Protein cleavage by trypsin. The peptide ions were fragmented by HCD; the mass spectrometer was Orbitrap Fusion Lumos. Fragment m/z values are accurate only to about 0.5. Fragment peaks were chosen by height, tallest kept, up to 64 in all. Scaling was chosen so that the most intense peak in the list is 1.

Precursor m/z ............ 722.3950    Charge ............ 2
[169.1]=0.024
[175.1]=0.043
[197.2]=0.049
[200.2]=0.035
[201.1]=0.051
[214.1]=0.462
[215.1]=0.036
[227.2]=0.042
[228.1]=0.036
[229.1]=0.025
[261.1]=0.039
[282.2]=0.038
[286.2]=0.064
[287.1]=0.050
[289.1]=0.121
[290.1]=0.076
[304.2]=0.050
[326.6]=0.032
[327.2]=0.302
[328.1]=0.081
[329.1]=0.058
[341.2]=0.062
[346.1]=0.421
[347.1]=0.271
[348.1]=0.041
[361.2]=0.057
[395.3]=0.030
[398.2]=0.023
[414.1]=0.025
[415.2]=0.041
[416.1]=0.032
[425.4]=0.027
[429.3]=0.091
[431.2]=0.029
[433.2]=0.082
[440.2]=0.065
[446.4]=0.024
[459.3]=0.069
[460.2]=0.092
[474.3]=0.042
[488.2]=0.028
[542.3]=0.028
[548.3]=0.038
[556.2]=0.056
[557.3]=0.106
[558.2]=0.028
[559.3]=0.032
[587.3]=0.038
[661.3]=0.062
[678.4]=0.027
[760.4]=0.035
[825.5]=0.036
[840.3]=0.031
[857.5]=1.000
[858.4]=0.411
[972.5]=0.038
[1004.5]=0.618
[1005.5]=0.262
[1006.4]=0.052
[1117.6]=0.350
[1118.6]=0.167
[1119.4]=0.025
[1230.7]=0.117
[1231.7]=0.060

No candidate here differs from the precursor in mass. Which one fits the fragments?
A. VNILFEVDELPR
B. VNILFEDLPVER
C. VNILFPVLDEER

C.

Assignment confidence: confident, 99%
Ion assignments: 175.1 [y_1+] | 197.2 [b_2-NH3+] | 214.1 [b_2+] | 286.2 [y_2-H2O+] | 304.2 [y_2+] | 327.2 [b_3+] | 415.2 [y_3-H2O+] | 429.3 [y_7++] | 433.2 [y_3+] | 440.2 [b_4+] | 548.3 [y_4+] | 587.3 [b_5+] | 661.3 [y_5+] | 760.4 [y_6+] | 840.3 [y_7-NH3+] | 857.5 [y_7+] | 858.4 [y_7+ 13C] | 1004.5 [y_8+] | 1005.5 [y_8+ 13C] | 1117.6 [y_9+] | 1118.6 [y_9+ 13C] | 1230.7 [y_10+] | 1231.7 [y_10+ 13C]